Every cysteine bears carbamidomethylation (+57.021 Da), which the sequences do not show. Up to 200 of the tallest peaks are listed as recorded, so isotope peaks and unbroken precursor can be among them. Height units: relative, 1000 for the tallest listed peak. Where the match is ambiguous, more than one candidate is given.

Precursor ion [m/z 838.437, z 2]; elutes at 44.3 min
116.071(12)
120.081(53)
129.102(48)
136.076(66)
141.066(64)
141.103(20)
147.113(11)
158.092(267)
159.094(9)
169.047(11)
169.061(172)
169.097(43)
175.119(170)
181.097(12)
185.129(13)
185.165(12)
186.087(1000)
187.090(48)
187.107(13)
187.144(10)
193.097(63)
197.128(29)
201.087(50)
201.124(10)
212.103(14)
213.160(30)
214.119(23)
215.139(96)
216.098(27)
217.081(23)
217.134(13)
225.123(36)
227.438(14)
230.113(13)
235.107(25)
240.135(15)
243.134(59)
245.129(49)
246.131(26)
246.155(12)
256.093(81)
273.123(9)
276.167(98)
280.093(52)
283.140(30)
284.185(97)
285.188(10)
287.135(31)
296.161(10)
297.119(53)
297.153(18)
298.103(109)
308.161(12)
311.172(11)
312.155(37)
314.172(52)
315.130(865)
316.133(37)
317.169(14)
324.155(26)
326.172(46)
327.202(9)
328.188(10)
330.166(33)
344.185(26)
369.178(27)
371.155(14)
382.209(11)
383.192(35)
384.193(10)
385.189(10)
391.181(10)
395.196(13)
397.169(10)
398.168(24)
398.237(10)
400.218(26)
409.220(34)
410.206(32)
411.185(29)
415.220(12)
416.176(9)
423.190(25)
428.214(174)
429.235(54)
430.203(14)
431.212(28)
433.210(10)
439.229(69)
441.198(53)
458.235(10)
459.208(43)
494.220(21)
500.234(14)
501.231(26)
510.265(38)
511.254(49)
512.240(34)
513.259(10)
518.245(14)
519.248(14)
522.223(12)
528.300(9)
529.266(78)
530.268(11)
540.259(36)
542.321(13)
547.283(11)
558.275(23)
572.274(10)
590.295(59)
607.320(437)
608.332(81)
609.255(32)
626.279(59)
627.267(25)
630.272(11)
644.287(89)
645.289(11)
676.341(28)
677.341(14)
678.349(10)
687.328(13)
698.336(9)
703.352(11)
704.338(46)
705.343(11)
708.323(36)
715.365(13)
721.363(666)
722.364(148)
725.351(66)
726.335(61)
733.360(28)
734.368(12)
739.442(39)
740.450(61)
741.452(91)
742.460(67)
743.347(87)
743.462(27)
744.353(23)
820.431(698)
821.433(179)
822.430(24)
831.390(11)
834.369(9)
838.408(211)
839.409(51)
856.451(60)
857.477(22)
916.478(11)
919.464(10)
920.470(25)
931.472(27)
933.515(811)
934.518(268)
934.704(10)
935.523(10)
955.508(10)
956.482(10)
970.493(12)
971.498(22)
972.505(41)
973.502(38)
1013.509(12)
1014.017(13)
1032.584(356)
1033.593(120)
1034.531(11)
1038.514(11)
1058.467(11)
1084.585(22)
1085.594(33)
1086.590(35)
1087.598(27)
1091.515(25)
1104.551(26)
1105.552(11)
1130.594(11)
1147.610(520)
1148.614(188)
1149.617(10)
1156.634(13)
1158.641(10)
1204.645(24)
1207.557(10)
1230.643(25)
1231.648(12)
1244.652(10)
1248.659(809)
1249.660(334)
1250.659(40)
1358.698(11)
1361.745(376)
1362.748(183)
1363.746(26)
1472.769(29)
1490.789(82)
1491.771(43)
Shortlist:
- NAELTDVLVNPAYTR, 0.99
Modified residues: none
Formula: C73H118N20O25
Monoisotopic mass: 1674.8577 Da
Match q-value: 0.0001
From protein: ATP synthase subunit delta (atpH, Q1CWT4)
Order not fixed by the main ion series: N1-A2
Assigned peaks: 186.087 is b2; 315.130 is b3; 933.515 is y8; 1248.659 is y11; 820.431 is y7; 721.363 is y6; 1147.610 is y10; 607.320 is y5; 1361.745 is y12; 1032.584 is y9; 1249.660 is y11 isotope; 934.518 is y8 isotope; 158.092 is a2; 1148.614 is y10 isotope; 1362.748 is y12 isotope; 821.433 is y7 isotope; 428.214 is b4; 169.061 is b2-NH3; 175.119 is y1; 722.364 is y6 isotope; 1033.593 is y9 isotope; 298.103 is b3-NH3; 276.167 is y2; 215.139 is int. LT; 644.287 is b6; 1490.789 is y13; 529.266 is b5; 439.229 is y3; 725.351 is b7-H2O; 136.076 is imm(Y); 726.335 is b7-NH3; 243.134 is int. EL; 590.295 is y5-NH3; 626.279 is b6-H2O; 429.235 is int. LTDV; 297.119 is b3-H2O; 314.172 is int. AEL; 201.087 is int. AE; 511.254 is b5-H2O; 187.090 is b2 isotope; 704.338 is y6-NH3; 459.208 is int. ELTD; 169.097 is int. PA; 1250.659 is y11 2nd isotope; 510.265 is y4; 316.133 is b3 isotope; 312.155 is int. LTD-H2O; 225.123 is int. EL-H2O; 512.240 is b5-NH3; 330.166 is int. LTD; 410.206 is b4-H2O; 287.135 is a3; 283.140 is int. NPA; 213.160 is int. VL; 411.185 is b4-NH3; 1472.769 is y13-H2O; 197.128 is int. LT-H2O; 400.218 is a4; 1363.746 is y12 2nd isotope; 627.267 is b6-NH3; 235.107 is int. AY; 1230.643 is y11-H2O; 822.430 is y7 2nd isotope; 217.081 is int. TD; 214.119 is int. VN; 141.103 is int. PA-CO; 212.103 is int. NP; 415.220 is int. AELT; 185.165 is int. VL-CO; 1231.648 is y11-H2O isotope; 645.289 is b6 isotope; 703.352 is y6-H2O; 705.343 is y6-NH3 isotope; 311.172 is int. VNP; 530.268 is b5 isotope; 1130.594 is y10-NH3; 382.209 is int. VNPA; 955.508 is b9; 433.210 is int. PAYT; 328.188 is int. DVL; 187.144 is int. LT-CO; 296.161 is int. AEL-H2O; 1149.617 is y10 2nd isotope; 935.523 is y8 2nd isotope; 159.094 is a2 isotope; 327.202 is int. LVN

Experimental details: The sample was sourced from Myxococcus xanthus DK 1622. Sample details: strain: DK1622 derivative. Digestion enzyme: trypsin. The instrument used was Q Exactive.